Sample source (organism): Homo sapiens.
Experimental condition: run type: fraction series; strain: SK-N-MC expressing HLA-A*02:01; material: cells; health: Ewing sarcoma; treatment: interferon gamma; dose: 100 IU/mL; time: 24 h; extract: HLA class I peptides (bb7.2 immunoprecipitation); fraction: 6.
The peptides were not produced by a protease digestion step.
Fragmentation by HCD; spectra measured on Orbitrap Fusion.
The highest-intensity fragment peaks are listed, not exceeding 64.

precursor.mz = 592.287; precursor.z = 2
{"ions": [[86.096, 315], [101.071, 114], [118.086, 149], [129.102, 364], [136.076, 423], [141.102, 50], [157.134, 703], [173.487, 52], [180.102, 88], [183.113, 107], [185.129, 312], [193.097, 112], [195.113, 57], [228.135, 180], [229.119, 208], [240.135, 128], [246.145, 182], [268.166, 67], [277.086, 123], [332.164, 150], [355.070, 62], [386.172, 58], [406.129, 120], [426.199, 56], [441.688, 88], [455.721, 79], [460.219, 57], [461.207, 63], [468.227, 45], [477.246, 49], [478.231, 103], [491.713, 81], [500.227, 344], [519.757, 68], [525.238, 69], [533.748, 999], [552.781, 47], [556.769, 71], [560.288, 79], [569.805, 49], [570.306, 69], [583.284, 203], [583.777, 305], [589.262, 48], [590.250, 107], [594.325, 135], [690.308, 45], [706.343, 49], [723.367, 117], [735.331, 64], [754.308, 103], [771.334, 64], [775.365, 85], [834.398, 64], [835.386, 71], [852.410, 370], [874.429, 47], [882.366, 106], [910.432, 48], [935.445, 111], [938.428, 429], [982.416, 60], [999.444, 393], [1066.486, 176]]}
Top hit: ALM[Oxidation]EEKGYQV
How sure: confident
Elemental formula: C51H82N12O18S; Share of listed intensity explained: 79%; Cleavages seen: 8 of 9; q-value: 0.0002; Protein match: E3 ubiquitin-protein ligase RBBP6 (RBBP6, Q7Z6E9); Residues the ladder does not order: K6-G7
Peak annotations: 86.096 is Imm-L/I, 101.071 is Imm-Q, 118.086 is y1+, 136.076 is Imm-Y, 157.134 is a2+, 185.129 is b2+, 228.135 is y2-H2O+, 229.119 is y2-NH3+, 246.145 is y2+, 268.166 is b3-CH4SO+, 277.086 is internal M[Oxidation]E, 332.164 is b3+, 406.129 is internal M[Oxidation]EE, 461.207 is b4+, 468.227 is y8-CH4SO++, 477.246 is internal KGYQ, 478.231 is internal EKGY, 491.713 is y8-NH3++, 500.227 is y8++, 525.238 is b9-NH3++, 533.748 is b9++, 556.769 is y9++, 560.288 is parent-CH4SO++, 583.284 is parent-H2O++, 583.777 is parent-NH3++, 590.250 is b5+, 594.325 is y5+, 706.343 is y6-NH3+, 723.367 is y6+, 775.365 is b7+, 834.398 is y7-H2O+, 835.386 is y7-NH3+, 852.410 is y7+, 874.429 is b8-CH4SO+, 910.432 is a8+, 935.445 is y8-CH4SO+, 938.428 is b8+, 982.416 is y8-NH3+, 999.444 is y8+, 1066.486 is b9+